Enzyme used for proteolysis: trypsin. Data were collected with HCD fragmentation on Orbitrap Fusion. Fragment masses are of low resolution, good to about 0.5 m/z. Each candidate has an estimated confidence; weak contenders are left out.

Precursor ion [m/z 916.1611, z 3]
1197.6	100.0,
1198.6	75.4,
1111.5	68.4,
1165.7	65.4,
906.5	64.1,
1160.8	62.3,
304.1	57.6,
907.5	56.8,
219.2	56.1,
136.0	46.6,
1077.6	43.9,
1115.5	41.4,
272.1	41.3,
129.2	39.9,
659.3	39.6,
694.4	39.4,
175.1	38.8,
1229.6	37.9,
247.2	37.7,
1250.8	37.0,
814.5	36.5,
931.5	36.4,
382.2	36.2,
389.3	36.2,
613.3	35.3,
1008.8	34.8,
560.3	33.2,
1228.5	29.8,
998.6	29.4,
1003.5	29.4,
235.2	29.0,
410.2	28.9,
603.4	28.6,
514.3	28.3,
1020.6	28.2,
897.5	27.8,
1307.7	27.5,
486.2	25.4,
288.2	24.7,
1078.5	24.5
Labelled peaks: y1 at 175.1, y2 at 288.2, y6 at 694.4, y8 at 906.5, y9 at 1020.6, y10 at 1077.6, y12 at 1307.7, y19++ at 1008.8, y22++ at 1165.7, y24++ at 1250.8, b2 at 247.2, b3 at 304.1, b6 at 659.3, y9-NH3 at 1003.5, b5-NH3 at 514.3, b9-H2O at 897.5, a2 at 219.2, y10 M+1 at 1078.5
Matches:
1. FVGINQAGQVALLQTQ[+0.9840]GNPDGHVILR (confidence 55%)
2. FVGINQAGQVALLQ[+0.9840]TQGNPDGHVILR (confidence 15%)
3. FVGINQAGQVALLQTQGN[+0.9840]PDGHVILR (confidence 10%)
4. other (confidence 20%)
The site of the modification is ambiguous.